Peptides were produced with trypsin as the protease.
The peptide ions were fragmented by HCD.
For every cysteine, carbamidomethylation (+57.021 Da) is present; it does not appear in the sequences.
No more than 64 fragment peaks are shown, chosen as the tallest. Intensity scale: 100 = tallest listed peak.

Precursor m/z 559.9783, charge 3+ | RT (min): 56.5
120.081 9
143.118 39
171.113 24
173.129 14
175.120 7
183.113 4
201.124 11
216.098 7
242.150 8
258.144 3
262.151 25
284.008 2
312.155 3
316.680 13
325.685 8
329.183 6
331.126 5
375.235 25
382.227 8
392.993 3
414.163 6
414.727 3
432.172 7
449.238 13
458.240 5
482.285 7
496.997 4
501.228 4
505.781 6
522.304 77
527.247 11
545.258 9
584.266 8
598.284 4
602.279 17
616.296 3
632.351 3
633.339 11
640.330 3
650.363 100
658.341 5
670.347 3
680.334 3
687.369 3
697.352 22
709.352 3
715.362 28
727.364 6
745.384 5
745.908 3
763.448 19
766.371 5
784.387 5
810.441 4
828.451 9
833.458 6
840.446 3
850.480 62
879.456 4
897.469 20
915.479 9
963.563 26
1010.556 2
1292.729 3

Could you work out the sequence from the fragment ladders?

The precursor sits at m/z 559.9783 with charge 3+, so the neutral mass is 1676.913 Da.

y series | from C-terminus | start H2O + H+ (19.018):
y1 175.120: +156.102 = R
y2 262.151: +87.031 = S
y3 375.235: +113.084 = L/I
y4 522.304: +147.069 = F
y5 650.363: +128.059 = Q
y6 763.448: +113.085 = L/I
y7 850.480: +87.032 = S
y8 963.563: +113.083 = L/I
y 1292.729: +329.166 = a gap of unknown composition
MH+ - last y ion: 385.19 = a gap of unknown composition

Stepping through the b ions from the N-terminus, beginning from a proton (1.007):
b2 171.113: +170.106 = possibly A + V, or G + L/I (order not shown)
b3 258.144: +87.031 = S
b5 501.228: +243.084 = possibly D + Q, or E + N, or G + W (order not shown)
b6 602.279: +101.051 = T
b7 715.362: +113.083 = L/I
b8 828.451: +113.089 = L/I
b9 915.479: +87.028 = S

b 258.144 plus y 1292.729 differs from the neutral mass plus two protons by 128.05 = Q
b 501.228 plus y 1292.729 differs from the neutral mass plus two protons by 115.03 = D

The steps fix {170.106}SQDTLLSLQFLSR, where a mass stands for residues that they leave open. I and L are not distinguished.

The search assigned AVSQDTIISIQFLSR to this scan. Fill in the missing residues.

170.106 Da is AV, whose residues add up to 170.106.
Peptide mass: 1676.910 Da (calculated).

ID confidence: 99%
What each peak is: 120.081: F immonium, 143.118: a2, 171.113: b2, 173.129: int(IS-CO), 175.120: y1, 183.113: int(IS-H2O), 201.124: int(IS), 216.098: int(SQ), 242.150: int(IQ), 258.144: b3, 262.151: y2, 316.680: y5-H2O^2+, 325.685: y5^2+, 329.183: int(SIQ), 331.126: int(SQD), 375.235: y3, 382.227: y6^2+, 432.172: int(SQDT), 482.285: y8^2+, 501.228: b5, 522.304: y4, 584.266: b6-H2O, 602.279: b6, 632.351: y5-H2O, 633.339: y5-NH3, 650.363: y5, 687.369: a7, 697.352: b7-H2O, 715.362: b7, 763.448: y6, 810.441: b8-H2O, 828.451: b8, 833.458: y7-NH3, 850.480: y7, 897.469: b9-H2O, 915.479: b9, 963.563: y8, 1010.556: b10-H2O, 1292.729: y11